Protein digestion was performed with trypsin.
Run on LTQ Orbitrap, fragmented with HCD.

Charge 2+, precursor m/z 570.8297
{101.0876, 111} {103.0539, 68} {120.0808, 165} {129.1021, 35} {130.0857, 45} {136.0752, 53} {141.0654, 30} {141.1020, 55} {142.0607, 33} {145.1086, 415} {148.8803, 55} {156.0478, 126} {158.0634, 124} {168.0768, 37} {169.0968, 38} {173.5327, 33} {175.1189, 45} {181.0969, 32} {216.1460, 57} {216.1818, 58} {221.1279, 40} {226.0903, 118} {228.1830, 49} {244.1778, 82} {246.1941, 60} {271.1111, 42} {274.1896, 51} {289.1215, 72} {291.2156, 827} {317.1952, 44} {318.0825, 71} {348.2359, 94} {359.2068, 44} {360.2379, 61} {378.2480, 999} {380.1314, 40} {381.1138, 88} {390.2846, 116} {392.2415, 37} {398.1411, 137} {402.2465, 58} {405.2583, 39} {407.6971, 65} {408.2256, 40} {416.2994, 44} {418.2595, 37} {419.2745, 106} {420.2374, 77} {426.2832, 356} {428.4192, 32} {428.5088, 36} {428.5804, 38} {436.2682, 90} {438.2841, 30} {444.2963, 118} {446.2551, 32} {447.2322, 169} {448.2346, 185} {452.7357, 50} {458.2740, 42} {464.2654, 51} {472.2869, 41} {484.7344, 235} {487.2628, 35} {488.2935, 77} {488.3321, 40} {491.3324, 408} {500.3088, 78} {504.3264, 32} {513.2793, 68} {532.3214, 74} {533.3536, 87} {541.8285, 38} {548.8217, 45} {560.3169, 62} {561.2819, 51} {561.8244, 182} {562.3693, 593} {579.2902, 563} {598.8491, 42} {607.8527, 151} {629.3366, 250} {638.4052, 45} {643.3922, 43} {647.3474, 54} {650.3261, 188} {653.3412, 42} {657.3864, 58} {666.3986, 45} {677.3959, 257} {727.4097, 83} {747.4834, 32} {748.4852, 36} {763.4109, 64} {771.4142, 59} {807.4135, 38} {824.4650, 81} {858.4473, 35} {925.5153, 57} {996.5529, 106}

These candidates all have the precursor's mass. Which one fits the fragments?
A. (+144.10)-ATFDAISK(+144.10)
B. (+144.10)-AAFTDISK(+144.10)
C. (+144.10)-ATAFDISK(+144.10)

The answer is A, (+144.10)-ATFDAISK(+144.10). Totals of matched b and y ions: 13 for A, 7 for B and 9 for C.

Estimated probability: 99%
Identified fragments: 120.0808 is F immonium | 145.1086 is intact tag | 216.1460 is b1 | 274.1896 is y1-NH3 | 291.2156 is y1 | 317.1952 is b2 | 360.2379 is y2-H2O | 378.2480 is y2 | 436.2682 is a3 | 446.2551 is b3-H2O | 464.2654 is b3 | 491.3324 is y3 | 561.2819 is b4-H2O | 561.8244 is p-H2O++ | 562.3693 is y4 | 579.2902 is b4 | 650.3261 is b5 | 677.3959 is y5 | 763.4109 is b6 | 824.4650 is y6 | 925.5153 is y7